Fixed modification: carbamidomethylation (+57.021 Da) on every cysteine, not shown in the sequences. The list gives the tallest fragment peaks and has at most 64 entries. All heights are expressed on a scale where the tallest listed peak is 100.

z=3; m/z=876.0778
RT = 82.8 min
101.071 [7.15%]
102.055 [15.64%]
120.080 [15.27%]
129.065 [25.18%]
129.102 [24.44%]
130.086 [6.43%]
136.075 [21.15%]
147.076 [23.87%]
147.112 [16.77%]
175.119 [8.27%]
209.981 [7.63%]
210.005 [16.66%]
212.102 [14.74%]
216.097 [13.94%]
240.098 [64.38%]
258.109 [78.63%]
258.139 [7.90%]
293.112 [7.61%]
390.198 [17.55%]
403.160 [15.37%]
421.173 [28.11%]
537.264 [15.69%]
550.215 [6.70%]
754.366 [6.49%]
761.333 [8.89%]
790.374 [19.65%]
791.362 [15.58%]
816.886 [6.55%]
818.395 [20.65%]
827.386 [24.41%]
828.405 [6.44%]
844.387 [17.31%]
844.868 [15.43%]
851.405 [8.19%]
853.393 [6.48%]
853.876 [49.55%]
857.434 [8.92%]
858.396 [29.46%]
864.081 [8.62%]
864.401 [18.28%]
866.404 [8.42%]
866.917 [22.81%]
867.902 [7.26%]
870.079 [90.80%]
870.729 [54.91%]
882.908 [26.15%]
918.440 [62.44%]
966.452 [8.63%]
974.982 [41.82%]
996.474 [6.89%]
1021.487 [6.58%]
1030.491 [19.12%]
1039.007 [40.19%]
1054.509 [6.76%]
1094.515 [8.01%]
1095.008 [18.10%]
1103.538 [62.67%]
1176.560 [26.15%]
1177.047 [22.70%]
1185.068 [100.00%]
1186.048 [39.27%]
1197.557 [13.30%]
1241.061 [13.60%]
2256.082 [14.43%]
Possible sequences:
  (ac)-SQYEQLAEQNRKDAEAWFNEK [almost certain]
Mods: acetylation on the N-terminus
Chemical formula: C114H168N32O40
Calculated monoisotopic mass: 2625.2096 Da
Precursor error: +0.8 ppm
Intensity explained: 64%
Bonds covered: 12 of 20
From protein: Keratin, type I cytoskeletal 10 (KRT10, P13645)
Organism: Homo sapiens
Residues the ladder does not order: S1-Q2, N10-D13, A14-W17, N19-E20
Assigned peaks:
m/z 147.112: y1+
m/z 390.198: y3+
m/z 537.264: y4+
m/z 754.366: y12++
m/z 818.395: y13++
m/z 882.908: y14++
m/z 918.440: y15++
m/z 974.982: y16++
m/z 1039.007: y17++
m/z 1103.538: y18++
m/z 1185.068: y19++
m/z 790.374: y19+++
m/z 258.109: b2+
m/z 421.173: b3+
m/z 550.215: b4+
m/z 791.362: b6+
m/z 816.886: b13++
m/z 129.102: y1-H2O+
m/z 130.086: y1-NH3+
m/z 966.452: y16-NH3++
m/z 1030.491: y17-NH3++
m/z 1094.515: y18-H2O++
m/z 1095.008: y18-NH3++
m/z 1176.560: y19-NH3++
m/z 240.098: b2-H2O+
m/z 403.160: b3-H2O+
m/z 844.387: b7-H2O+
m/z 102.055: a1+
m/z 870.079: prec-H2O+++
m/z 293.112: internal-YE
m/z 101.071: imm(Q)
m/z 120.080: imm(F)
m/z 136.075: imm(Y)

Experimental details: The analysed material came from Homo sapiens. Recorded for this sample: material: cultured breast cancer cells. The protease used was trypsin. Fragmentation was carried out by HCD.